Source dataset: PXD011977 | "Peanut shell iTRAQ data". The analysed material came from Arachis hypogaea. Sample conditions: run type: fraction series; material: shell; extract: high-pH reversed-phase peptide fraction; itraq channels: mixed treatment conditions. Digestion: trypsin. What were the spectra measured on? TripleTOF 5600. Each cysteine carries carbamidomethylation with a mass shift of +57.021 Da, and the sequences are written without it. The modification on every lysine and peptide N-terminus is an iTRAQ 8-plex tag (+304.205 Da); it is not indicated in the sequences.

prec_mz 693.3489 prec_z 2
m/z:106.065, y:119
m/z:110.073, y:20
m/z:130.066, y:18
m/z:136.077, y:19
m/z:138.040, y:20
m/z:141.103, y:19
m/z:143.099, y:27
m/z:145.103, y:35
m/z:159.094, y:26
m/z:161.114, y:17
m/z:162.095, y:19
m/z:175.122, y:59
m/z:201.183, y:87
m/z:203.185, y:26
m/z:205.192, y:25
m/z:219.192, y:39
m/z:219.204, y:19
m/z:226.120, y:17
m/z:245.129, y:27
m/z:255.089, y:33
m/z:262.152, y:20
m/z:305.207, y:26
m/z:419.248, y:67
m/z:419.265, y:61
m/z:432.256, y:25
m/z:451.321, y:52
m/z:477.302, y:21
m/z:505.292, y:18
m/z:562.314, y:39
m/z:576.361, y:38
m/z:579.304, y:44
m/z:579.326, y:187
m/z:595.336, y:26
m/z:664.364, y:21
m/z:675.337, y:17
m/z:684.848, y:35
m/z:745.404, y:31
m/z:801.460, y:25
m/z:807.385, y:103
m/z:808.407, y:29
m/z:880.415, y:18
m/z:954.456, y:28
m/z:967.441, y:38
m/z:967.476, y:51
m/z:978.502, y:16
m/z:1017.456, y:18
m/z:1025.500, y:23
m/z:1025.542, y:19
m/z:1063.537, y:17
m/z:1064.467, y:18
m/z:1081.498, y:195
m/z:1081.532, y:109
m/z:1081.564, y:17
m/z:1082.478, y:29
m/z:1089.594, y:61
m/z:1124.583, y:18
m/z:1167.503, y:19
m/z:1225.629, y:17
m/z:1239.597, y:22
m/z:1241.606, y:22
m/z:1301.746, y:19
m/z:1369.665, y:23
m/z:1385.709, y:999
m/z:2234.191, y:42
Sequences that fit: {"NSWDFAVSR": "99%"}
Calculated monoisotopic mass: 1384.7042 Da | Source protein: Uncharacterized protein (Ahy_B06g086102, A0A444YWP8) | Order not shown by the fragments: W3-D4
Peaks accounted for:
m/z 175.12: y1 +R
m/z 262.15: y2 +S
m/z 432.26: y4 +AV
m/z 579.33: y5 +F
m/z 880.42: y7 +WD
m/z 967.48: y8 +S
m/z 419.25: b1 +N
m/z 807.39: b4 +SWD
m/z 954.46: b5 +F
m/z 1025.50: b6 +A
m/z 1124.58: b7 +V
m/z 245.13: y2-NH3
m/z 675.34: b3-NH3
m/z 664.36: a3
m/z 684.85: p-NH3^2+
m/z 1385.71: p
m/z 159.09: imm(W)